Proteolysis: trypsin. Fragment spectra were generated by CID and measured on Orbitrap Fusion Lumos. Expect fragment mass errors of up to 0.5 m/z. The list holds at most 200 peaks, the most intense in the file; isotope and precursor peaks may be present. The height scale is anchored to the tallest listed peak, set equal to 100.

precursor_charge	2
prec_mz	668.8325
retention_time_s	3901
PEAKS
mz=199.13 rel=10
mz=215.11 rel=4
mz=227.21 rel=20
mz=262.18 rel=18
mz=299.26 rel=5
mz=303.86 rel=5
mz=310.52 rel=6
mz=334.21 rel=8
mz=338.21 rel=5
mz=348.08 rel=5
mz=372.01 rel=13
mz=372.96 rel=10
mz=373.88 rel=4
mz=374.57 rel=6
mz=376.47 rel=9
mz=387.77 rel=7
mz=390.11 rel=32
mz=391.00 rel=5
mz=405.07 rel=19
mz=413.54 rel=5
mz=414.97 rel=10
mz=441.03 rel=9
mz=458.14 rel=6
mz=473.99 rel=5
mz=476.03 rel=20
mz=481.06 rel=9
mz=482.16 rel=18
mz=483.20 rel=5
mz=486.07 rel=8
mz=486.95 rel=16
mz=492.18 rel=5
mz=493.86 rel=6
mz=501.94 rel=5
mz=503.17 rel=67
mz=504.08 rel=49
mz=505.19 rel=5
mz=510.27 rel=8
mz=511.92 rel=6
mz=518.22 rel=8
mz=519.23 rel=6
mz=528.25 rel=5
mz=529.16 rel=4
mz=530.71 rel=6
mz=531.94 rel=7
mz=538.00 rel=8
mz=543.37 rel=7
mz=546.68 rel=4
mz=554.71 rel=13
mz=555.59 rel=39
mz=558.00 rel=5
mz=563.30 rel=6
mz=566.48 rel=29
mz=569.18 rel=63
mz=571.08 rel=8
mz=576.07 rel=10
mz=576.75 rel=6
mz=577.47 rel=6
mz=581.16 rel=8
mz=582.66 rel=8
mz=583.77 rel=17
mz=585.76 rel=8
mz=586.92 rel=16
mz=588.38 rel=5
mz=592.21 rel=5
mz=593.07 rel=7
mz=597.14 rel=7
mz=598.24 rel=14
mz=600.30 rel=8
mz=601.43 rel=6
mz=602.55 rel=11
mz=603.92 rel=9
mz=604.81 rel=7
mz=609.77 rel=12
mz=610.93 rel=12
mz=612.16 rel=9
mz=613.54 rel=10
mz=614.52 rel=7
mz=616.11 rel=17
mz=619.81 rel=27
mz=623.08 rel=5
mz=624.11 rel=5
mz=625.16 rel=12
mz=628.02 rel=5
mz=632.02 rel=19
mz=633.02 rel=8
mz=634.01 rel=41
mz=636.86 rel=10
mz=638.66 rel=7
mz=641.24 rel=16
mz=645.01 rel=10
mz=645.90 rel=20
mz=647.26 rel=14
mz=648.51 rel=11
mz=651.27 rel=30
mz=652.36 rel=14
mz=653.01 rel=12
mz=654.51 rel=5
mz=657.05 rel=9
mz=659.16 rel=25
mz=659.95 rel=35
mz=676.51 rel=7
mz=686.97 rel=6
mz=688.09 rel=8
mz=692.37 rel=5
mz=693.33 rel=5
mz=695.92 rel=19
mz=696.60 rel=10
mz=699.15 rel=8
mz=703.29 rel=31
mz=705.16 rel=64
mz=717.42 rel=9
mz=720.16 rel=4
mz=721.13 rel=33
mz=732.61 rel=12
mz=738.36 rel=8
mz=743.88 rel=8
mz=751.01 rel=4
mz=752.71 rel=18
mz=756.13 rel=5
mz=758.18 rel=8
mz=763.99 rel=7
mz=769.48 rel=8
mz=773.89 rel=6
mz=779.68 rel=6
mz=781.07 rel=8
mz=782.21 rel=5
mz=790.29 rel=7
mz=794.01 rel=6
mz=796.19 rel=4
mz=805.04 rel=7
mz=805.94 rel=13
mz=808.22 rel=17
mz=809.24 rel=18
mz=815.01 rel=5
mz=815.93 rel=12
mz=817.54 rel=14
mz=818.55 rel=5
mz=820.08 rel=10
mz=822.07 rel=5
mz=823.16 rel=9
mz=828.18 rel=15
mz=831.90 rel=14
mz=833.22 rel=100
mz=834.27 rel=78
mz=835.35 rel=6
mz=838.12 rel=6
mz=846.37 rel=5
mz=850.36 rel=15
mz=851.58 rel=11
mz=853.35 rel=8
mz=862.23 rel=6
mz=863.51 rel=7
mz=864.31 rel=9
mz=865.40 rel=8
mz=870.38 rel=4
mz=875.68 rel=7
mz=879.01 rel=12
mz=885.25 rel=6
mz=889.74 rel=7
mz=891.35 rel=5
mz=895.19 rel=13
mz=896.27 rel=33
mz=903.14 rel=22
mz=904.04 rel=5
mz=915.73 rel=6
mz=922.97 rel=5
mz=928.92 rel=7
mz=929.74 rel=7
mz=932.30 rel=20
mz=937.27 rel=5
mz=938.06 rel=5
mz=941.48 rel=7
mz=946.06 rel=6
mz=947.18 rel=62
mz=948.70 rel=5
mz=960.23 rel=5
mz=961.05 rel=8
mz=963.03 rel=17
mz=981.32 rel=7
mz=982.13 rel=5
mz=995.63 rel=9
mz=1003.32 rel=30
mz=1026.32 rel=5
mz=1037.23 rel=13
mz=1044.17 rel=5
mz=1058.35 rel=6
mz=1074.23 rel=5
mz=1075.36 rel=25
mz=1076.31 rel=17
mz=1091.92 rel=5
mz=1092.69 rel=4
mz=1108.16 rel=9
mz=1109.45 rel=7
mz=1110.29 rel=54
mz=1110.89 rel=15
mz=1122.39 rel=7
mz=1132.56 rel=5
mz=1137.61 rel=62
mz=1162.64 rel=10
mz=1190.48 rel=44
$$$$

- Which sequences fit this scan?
  LIFELTDENDK, very strong, 99%

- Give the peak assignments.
  a2 199.13
y8 2+ 482.16
b4 503.17
y9 2+ 555.59
b5-H2O 598.24
precursor-H2O 2+ 659.95
y6 721.13
y7 834.27
y7 13C 835.35
b9-NH3 1058.35
b9 1075.36
b9 13C 1076.31
y9 1110.29
b10 1190.48

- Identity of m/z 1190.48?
  m/z 1190.48, ion b10, the first 10 residues (LIFELTDEND), charge 1+.

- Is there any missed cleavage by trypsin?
  No.